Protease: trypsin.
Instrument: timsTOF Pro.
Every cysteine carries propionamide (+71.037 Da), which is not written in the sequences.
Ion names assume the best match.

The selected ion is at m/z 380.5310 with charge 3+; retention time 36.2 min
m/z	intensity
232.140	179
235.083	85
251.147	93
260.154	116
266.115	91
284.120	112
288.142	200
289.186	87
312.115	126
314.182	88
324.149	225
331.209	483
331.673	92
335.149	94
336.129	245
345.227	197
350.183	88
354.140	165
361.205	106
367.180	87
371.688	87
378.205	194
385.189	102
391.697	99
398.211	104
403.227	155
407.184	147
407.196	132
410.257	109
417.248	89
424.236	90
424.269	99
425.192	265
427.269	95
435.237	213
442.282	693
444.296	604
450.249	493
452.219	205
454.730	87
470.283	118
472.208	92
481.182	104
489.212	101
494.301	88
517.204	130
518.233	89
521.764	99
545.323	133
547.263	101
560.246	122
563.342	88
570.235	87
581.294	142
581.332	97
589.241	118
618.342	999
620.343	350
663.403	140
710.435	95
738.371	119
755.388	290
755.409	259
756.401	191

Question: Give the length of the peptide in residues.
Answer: Its length is 9 residues.

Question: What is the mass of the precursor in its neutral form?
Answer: 1138.571 Da, from (m/z − 1.00728) × 3.

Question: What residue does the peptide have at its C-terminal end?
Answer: Arginine, symbol R.

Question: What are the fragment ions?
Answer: 618.342 is y5, 444.296 is y4, 331.209 is y3, 755.388 is y6, 425.192 is int. TWH, 378.205 is y6++, 232.140 is y2, 407.184 is int. TWH-H2O, 738.371 is y6-NH3, 385.189 is b3, 521.764 is y8++, 427.269 is y4-NH3, 314.182 is y3-NH3, 367.180 is b3-H2O, 454.730 is b7++

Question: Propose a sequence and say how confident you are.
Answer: PTWHCIVGR (99%)

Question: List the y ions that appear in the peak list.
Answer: y2, y3, y4, y5, y6 and y8.